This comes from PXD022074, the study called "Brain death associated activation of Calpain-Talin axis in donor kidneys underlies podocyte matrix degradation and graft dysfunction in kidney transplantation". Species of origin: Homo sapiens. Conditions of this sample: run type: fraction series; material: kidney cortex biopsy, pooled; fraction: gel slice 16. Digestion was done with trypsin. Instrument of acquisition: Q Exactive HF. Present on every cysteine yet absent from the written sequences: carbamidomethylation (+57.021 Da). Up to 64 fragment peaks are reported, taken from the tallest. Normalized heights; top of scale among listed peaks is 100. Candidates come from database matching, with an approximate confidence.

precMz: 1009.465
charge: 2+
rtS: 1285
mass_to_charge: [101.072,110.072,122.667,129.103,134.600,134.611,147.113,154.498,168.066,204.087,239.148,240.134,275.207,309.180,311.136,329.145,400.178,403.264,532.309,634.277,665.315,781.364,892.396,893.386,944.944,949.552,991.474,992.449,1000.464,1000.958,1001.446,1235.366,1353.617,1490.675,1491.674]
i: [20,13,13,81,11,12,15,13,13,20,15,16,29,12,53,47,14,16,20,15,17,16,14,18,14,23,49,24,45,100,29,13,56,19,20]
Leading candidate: EAQAQHNNSEFTEEQKK
Probability correct: 99%
PTMs: none
Share of listed intensity explained: 64%
Taxon: Homo sapiens
Precursor neutral mass: 2016.915 Da
Order not shown by the fragments: A2-Q3, S9-E13
Ion assignments: precursor-NH3++ 1000.958, y1-H2O 129.103, y11 1353.617, b3-H2O 311.136, b3 329.145, precursor-H2O++ 1000.464, y2 275.207, y4 532.309, imm. Q 101.072, y12 isotope 1491.674, y12 1490.675, b8 893.386, y3 403.264, y1 147.113, y16++ 944.944, b4 400.178, imm. H 110.072